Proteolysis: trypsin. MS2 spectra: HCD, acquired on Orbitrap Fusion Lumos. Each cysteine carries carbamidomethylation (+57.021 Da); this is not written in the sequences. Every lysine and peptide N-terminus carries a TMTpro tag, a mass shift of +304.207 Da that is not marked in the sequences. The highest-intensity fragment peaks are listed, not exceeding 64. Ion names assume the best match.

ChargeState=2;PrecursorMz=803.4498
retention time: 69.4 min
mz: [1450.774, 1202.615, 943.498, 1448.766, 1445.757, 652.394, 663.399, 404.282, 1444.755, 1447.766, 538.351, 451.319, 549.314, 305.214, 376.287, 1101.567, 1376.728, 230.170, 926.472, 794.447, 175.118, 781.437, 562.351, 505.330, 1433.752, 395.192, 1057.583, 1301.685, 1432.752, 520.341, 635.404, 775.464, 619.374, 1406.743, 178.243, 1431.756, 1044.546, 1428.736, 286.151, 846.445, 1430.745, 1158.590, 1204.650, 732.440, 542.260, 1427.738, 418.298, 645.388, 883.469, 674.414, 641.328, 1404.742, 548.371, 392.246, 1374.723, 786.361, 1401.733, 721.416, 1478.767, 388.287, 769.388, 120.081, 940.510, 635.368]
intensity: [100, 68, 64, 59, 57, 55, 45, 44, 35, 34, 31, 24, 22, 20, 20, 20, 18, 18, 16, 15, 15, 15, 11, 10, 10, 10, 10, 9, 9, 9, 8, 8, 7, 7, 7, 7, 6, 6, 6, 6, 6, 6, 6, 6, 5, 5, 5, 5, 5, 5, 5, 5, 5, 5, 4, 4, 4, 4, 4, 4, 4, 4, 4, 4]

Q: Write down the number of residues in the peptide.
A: Peptide length = 12 residues.

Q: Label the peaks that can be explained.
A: 175.12 y1 +R, 549.31 y4 +FVQ, 846.45 y7 +PAE, 943.50 y8 +P, 1044.55 y9 +T, 1101.57 y10 +G, 1202.62 y11 +T, 404.28 b1 +V, 505.33 b2 +T, 562.35 b3 +G, 663.40 b4 +T, 1057.58 b8, 1204.65 b9 +F, 286.15 y2-NH3, 926.47 y8-NH3, 645.39 b4-H2O, 376.29 a1, 635.40 a4, 794.45 prec-H2O^2, 395.19 int(PPAE), 542.26 int(PPAEF), 641.33 int(PPAEFV), 120.08 imm(F), 305.21 intact tag

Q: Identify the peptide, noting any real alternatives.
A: VTGTPPAEFVQR
Match confidence: 0.99

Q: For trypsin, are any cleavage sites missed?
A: Count: 0.